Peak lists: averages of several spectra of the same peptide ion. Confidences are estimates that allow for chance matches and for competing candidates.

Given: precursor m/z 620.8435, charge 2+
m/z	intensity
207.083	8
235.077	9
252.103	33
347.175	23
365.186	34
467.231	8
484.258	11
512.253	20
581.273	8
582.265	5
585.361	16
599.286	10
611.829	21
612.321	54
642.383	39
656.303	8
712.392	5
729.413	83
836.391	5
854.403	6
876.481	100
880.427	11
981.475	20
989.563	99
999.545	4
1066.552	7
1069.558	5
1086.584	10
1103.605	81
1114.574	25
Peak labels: 235.077 is b2-NH3; 252.103 is b2; 347.175 is b3-H2O; 365.186 is b3; 484.258 is a4; 512.253 is b4; 581.273 is b5-H2O; 585.361 is y5; 599.286 is b5; 611.829 is precursor-H2O^2; 612.321 is precursor-NH3^2; 642.383 is y6; 656.303 is b6; 712.392 is y7-NH3; 729.413 is y7; 836.391 is b8-H2O; 854.403 is b8; 876.481 is y8; 989.563 is y9; 1066.552 is b10; 1086.584 is y10-NH3; 1103.605 is y10
Proposed peptides:
1. HNLFSGPTLVR - near certain
PTMs: none; Calculated monoisotopic mass: 1239.6724 Da; Explained intensity: 89%

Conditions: The sample is from Zea mays. Fragmented using CID.